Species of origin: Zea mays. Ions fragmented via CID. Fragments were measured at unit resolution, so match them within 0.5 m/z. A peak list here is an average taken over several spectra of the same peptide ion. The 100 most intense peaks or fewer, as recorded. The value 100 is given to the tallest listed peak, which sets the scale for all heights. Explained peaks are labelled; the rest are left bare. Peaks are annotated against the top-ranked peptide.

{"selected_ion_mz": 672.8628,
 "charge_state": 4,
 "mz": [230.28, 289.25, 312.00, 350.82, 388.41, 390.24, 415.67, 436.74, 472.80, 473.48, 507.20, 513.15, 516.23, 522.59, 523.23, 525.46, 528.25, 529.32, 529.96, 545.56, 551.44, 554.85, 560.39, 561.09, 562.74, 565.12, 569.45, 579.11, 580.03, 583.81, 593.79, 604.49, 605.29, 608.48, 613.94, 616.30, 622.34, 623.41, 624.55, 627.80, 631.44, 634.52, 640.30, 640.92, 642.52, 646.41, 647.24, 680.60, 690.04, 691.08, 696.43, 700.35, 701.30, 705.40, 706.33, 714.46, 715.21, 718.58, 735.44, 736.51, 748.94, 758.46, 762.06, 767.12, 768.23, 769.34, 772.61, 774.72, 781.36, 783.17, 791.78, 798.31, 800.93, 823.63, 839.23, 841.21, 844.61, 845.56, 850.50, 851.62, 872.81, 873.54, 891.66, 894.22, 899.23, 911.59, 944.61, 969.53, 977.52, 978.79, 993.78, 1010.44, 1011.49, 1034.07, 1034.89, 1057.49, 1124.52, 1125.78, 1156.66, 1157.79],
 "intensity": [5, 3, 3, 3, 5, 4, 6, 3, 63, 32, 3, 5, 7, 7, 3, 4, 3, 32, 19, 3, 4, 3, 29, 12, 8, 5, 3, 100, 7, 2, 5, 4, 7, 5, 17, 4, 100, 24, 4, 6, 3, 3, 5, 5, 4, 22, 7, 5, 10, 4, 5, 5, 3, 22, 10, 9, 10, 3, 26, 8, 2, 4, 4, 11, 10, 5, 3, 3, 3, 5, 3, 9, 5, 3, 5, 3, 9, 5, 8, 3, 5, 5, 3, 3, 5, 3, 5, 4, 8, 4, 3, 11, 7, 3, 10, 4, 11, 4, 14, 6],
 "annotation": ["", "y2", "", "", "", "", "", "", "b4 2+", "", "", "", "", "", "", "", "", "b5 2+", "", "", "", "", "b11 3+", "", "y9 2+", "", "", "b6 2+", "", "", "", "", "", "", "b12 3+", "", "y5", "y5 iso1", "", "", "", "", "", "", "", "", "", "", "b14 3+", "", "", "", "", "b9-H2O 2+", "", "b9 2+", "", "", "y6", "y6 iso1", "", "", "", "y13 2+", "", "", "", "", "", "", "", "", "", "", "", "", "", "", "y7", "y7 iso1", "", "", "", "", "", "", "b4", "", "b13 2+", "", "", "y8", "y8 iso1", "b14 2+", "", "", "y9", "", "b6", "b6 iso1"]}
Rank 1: (tmt)-K(tmt)LEDIVPSSHNC(cam)DIPHVNR
ID confidence: almost certain, 99%
Elemental formula: C110[13C]8H192N32[15N]2O35S
Share of listed intensity explained: 57%
Bonds covered: 10 of 18
Source protein: Eukaryotic translation initiation factor 5A (TIF5A, P80639)
Protein positions: 71-89
Species: Zea mays
Residues the ladder does not order: K1-D4, P7-S9, P15-V17, N18-R19